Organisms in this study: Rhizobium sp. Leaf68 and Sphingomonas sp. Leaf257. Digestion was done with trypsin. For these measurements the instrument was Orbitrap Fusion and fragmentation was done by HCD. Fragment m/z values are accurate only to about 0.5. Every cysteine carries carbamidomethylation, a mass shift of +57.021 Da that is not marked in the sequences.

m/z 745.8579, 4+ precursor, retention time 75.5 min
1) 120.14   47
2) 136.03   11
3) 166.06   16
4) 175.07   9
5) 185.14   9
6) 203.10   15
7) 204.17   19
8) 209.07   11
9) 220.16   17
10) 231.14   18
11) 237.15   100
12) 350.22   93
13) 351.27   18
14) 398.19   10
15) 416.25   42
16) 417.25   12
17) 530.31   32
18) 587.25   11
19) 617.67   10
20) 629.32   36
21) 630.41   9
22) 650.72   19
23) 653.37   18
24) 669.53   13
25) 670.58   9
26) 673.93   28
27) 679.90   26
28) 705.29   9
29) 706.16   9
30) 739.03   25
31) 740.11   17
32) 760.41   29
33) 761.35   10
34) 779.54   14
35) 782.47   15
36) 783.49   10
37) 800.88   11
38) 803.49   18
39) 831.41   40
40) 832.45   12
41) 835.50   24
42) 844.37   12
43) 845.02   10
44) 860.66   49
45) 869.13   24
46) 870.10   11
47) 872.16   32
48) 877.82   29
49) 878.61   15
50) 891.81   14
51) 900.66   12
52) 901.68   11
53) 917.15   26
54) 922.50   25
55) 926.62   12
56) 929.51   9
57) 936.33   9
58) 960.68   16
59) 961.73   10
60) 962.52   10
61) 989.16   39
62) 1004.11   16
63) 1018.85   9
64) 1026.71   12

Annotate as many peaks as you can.
204.17 → y2+ +GK
416.25 → y4+ +PD
530.31 → y5+ +N
629.32 → y6+ +V
760.41 → y7+ +M
831.41 → y8+ +A
869.13 → y16++
1026.71 → y19++ +EAD
237.15 → b2+ +VH
350.22 → b3+ +I
782.47 → b7+
929.51 → b8+ +F
398.19 → y4-H2O+
120.14 → imm. F
136.03 → imm. Y
351.27 → b3+ isotope
417.25 → y4+ isotope
630.41 → y6+ isotope
761.35 → y7+ isotope
783.49 → b7+ isotope
832.45 → y8+ isotope

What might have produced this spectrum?
VHIPTSFFEADGPHHYNSLAMVNPDGK, 0.99

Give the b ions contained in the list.
b2, b3, b7 and b8.